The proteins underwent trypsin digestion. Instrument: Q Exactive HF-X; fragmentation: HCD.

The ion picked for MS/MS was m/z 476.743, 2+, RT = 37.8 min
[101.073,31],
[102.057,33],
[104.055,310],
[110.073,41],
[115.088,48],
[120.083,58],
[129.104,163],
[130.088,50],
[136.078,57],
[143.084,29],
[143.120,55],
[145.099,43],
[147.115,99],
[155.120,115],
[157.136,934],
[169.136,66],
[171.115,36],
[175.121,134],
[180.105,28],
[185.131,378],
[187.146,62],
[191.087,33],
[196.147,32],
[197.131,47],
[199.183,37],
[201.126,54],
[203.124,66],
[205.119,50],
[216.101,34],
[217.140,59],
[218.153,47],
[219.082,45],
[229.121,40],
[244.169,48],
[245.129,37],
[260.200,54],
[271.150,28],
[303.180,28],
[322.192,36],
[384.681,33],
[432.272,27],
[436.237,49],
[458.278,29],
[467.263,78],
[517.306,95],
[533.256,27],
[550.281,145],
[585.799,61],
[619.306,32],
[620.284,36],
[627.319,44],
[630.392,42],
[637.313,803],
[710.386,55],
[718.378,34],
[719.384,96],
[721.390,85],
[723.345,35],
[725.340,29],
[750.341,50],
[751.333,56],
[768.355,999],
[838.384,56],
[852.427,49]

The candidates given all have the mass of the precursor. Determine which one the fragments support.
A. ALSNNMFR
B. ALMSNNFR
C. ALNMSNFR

B - ALMSNNFR. Matched b and y ions by option: 5 for A, 8 for B and 6 for C.

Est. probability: 99%
Matched peaks: 175.121: y1 | 322.192: y2 | 436.237: y3 | 550.281: y4 | 637.313: y5 | 768.355: y6 | 384.681: y6²⁺ | 185.131: b2 | 533.256: y4-NH3 | 619.306: y5-H2O | 620.284: y5-NH3 | 750.341: y6-H2O | 751.333: y6-NH3 | 157.136: a2 | 191.087: int(MS-CO) | 219.082: int(MS) | 104.055: imm(M) | 120.083: imm(F)